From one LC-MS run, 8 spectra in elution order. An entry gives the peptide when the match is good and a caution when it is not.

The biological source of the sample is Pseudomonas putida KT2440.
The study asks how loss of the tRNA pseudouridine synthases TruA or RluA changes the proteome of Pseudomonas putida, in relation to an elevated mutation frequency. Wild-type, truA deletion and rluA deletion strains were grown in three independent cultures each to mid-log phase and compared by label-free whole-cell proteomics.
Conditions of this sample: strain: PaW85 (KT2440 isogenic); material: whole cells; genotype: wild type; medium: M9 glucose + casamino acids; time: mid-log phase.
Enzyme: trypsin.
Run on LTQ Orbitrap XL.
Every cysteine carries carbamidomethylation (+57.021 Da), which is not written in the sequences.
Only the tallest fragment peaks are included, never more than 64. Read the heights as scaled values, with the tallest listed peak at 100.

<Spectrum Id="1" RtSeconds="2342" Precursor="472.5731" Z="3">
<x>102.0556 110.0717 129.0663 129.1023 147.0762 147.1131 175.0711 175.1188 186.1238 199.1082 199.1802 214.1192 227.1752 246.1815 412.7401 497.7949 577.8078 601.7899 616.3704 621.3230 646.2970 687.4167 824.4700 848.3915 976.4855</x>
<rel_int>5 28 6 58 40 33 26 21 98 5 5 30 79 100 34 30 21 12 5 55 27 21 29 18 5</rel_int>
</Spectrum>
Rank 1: SSSCAVHALKAER
Chance of being right: 99%
Could also be: none found
Modified residues: only the fixed ones | Error: -0.9 ppm | Explained intensity: 40% | Observed mass: 1414.697 Da | Residues the ladder does not order: A5-V6, L9-E12
Fragment matches: {"102.0556": "Imm-E", "110.0717": "Imm-H", "147.0762": "a(2)", "175.0711": "b(2)", "175.1188": "y(1)", "412.7401": "y(7)++", "497.7949": "y(9)++", "577.8078": "y(10)++", "616.3704": "y(5)", "621.3230": "y(11)++", "687.4167": "y(6)", "824.4700": "y(7)"}

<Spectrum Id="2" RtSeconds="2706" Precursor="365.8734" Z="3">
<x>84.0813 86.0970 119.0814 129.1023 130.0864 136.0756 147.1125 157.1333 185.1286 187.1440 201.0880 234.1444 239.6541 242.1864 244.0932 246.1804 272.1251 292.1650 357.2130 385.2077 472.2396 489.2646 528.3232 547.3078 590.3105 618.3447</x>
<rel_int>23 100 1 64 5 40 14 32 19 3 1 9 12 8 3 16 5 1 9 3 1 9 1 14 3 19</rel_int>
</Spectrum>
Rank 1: YKTITNEVK
Chance of being right: 99%
Could also be: none found
Modified residues: none | Error: +1.1 ppm | Explained intensity: 69% | Observed mass: 1094.598 Da | Residues the ladder does not order: Y1-K2, T3-I4, N6-E7
Fragment matches: {"84.0813": "Imm-K-NH3", "86.0970": "Imm-L/I", "129.1023": "y(1)-H2O", "130.0864": "y(1)-NH3", "136.0756": "Imm-Y", "147.1125": "y(1)", "244.0932": "int NE", "246.1804": "y(2)", "292.1650": "b(2)", "357.2130": "y(3)-H2O", "472.2396": "y(4)-NH3", "489.2646": "y(4)", "590.3105": "y(5)"}

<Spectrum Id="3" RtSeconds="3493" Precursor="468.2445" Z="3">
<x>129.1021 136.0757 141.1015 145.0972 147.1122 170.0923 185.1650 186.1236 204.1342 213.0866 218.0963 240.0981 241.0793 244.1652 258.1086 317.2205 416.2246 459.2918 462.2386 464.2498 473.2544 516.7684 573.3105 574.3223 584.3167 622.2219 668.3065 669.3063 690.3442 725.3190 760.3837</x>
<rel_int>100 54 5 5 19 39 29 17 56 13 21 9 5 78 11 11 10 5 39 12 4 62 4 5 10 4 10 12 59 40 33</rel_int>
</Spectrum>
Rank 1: QEISGKDADAALGK
Chance of being right: 99%
Could also be: none found
Modified residues: none | Error: +1.2 ppm | Explained intensity: 50% | Observed mass: 1401.712 Da | Residues the ladder does not order: Q1-E2, G5-K6, D7-A8
Fragment matches: {"129.1021": "y(1)-H2O", "147.1122": "y(1)", "186.1236": "y(2)-H2O", "204.1342": "y(2)", "240.0981": "b(2)-H2O", "241.0793": "b(2)-NH3", "258.1086": "b(2)", "317.2205": "y(3)", "459.2918": "y(5)", "462.2386": "parent-H2O+++", "464.2498": "y(10)-H2O++", "473.2544": "y(10)++", "516.7684": "y(11)++", "573.3105": "y(12)++", "574.3223": "y(6)", "760.3837": "y(8)"}

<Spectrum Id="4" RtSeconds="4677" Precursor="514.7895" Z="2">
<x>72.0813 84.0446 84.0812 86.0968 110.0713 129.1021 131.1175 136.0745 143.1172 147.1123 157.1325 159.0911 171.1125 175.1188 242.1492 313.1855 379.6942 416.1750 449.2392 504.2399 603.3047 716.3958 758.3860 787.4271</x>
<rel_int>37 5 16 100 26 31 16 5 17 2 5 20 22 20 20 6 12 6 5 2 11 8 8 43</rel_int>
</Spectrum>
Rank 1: IQALVEAER
Chance of being right: 99%
Could also be: none found
Modified residues: none | Error: -1.7 ppm | Explained intensity: 58% | Observed mass: 1027.564 Da | Residues the ladder does not order: I1-Q2, E6-E8
Fragment matches: {"72.0813": "Imm-V", "84.0446": "Imm-E-H2O", "86.0968": "Imm-L/I", "175.1188": "y(1)", "242.1492": "b(2)", "313.1855": "b(3)", "449.2392": "y(8)-H2O++", "504.2399": "y(4)", "603.3047": "y(5)", "716.3958": "y(6)", "787.4271": "y(7)"}

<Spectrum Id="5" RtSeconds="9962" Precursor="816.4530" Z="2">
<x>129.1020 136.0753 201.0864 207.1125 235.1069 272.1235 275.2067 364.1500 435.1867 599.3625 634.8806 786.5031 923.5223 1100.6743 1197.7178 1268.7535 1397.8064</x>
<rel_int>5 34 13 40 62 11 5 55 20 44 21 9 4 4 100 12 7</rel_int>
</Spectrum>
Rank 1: YAEAPSNIVEALVKK
Chance of being right: 90%
Could also be: none found
Modified residues: none | Error: -1.0 ppm | Explained intensity: 99% | Observed mass: 1630.891 Da | Residues the ladder does not order: Y1-A2, S6-I8, V9-V13
Fragment matches: {"129.1020": "y(1)-H2O", "136.0753": "Imm-Y", "201.0864": "int AE", "207.1125": "a(2)", "235.1069": "b(2)", "272.1235": "int AEA", "275.2067": "y(2)", "364.1500": "b(3)", "435.1867": "b(4)", "599.3625": "y(11)++", "634.8806": "y(12)++", "786.5031": "y(7)", "1100.6743": "y(10)", "1197.7178": "y(11)", "1268.7535": "y(12)", "1397.8064": "y(13)"}

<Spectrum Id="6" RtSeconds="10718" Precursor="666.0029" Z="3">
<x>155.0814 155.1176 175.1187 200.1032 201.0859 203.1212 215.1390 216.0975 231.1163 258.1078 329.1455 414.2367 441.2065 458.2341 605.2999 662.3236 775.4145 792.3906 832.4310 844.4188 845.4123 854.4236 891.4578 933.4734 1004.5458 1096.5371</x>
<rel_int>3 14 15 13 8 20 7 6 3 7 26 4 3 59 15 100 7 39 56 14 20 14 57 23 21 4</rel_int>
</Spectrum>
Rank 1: VMSQVGLGQYTGLGFPGER
Chance of being right: 99%
Could also be: none found
Modified residues: none | Error: -0.8 ppm | Explained intensity: 56% | Observed mass: 1994.987 Da | Residues the ladder does not order: V1-M2, S3-Q9, P16-E18
Fragment matches: {"155.0814": "int PG", "175.1187": "y(1)", "203.1212": "a(2)", "216.0975": "int SQ", "231.1163": "b(2)", "441.2065": "y(4)-NH3", "458.2341": "y(4)", "605.2999": "y(5)", "662.3236": "y(6)", "775.4145": "y(7)", "832.4310": "y(8)", "933.4734": "y(9)", "1096.5371": "y(10)"}
Looks chimeric with: AGAEIVSFTYFK, 2+, precursor 666.84. Ions: b(3) 200.1032, b(4) 329.1455, y(6) 792.3906, y(7) 891.4578, y(8) 1004.5458

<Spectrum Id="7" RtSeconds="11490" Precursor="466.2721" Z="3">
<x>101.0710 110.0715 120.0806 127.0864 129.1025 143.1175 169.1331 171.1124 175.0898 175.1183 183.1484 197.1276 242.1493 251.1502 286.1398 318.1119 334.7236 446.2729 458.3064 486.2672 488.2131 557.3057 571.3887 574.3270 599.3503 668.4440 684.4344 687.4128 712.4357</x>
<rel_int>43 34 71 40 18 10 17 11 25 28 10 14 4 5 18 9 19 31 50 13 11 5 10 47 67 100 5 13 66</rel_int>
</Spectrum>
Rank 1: AMDLGIQPLAVIR
Chance of being right: 50%
Could also be: AMDLGIQPLAVLR [50%]
Observed mass: 1395.794 Da
Fragment matches for the leading candidate: {"101.0710": "Imm-Q", "175.0898": "a(2)", "175.1183": "y(1)", "286.1398": "int DLG", "318.1119": "b(3)", "334.7236": "y(6)++", "458.3064": "y(4)", "488.2131": "b(5)", "571.3887": "y(5)", "668.4440": "y(6)"}

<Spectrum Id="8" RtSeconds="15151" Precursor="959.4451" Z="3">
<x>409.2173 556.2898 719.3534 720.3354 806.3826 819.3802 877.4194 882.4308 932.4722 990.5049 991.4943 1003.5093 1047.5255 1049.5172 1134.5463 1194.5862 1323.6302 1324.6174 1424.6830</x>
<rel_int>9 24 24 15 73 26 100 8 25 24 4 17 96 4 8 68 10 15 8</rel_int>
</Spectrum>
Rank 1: FKDEADVIAM[Oxidation]SNDTEFGLASYFYAR
Chance of being right: 90%
Could also be: none found
Modified residues: oxidation on M10 | Error: +4.3 ppm | Explained intensity: 78% | Observed mass: 2875.313 Da | Residues the ladder does not order: F1-D13, Y23-R25
Fragment matches: {"409.2173": "y(3)", "556.2898": "y(4)", "719.3534": "y(5)", "806.3826": "y(6)", "877.4194": "y(7)", "990.5049": "y(8)", "1047.5255": "y(9)", "1194.5862": "y(10)", "1323.6302": "y(11)", "1424.6830": "y(12)"}